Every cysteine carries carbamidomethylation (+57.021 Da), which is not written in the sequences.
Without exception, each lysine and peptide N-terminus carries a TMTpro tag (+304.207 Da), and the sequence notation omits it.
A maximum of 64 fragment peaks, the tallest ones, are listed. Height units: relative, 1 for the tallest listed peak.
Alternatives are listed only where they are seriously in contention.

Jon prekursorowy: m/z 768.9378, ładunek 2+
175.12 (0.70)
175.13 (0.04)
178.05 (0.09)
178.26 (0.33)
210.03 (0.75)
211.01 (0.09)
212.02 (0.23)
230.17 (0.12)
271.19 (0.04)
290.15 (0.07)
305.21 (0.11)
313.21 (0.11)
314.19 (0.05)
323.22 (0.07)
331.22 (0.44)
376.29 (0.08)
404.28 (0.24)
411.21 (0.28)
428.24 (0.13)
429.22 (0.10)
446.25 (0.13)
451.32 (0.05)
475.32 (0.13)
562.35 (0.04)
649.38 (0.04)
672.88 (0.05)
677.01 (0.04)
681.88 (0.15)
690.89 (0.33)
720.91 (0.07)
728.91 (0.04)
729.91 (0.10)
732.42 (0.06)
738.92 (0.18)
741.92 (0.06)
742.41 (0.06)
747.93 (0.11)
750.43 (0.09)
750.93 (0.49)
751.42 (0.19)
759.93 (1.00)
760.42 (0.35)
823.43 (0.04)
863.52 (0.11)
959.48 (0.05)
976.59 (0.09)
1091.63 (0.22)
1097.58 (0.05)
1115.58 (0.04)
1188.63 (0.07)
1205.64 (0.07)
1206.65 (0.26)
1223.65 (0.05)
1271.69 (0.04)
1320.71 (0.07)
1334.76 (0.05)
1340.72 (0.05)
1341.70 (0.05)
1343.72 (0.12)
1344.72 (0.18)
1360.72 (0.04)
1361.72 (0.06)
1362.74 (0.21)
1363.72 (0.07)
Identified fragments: 175.12 = y1 +R | 331.22 = y2 +R | 446.25 = y3 +D | 404.28 = b1 +V | 475.32 = b2 +A | 562.35 = b3 +S | 649.38 = b4 +S | 750.43 = b5 +T | 863.52 = b6 +L | 976.59 = b7 +L | 1091.63 = b8 +D | 1206.65 = b9 +D | 1362.74 = b10 +R | 681.88 = b10++ | 313.21 = y2-H2O | 314.19 = y2-NH3 | 428.24 = y3-H2O | 429.22 = y3-NH3 | 1115.58 = y10-H2O | 732.42 = b5-H2O | 1188.63 = b9-H2O | 672.88 = b10-H2O++ | 376.29 = a1 | 1334.76 = a10 | 759.93 = prec-H2O++ | 760.42 = prec-NH3++ | 305.21 = intact tag
Top candidate: VASSTLLDDRR [0.99]
Modified residues: only the fixed ones
Molecular formula: C58[13C]7H114N18[15N]2O22
Explained intensity: 52%
Bonds covered: 10 of 10
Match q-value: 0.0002
Source protein: General vesicular transport factor p115 (Uso1, Q9Z1Z0)

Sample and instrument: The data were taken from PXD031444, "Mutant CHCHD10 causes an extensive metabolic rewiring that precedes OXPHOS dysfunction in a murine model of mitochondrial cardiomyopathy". The analysed material came from Mus musculus. Conditions of this sample: material: heart. The proteins were cleaved with trypsin. The spectra come from Orbitrap Fusion Lumos, and fragmentation was by HCD.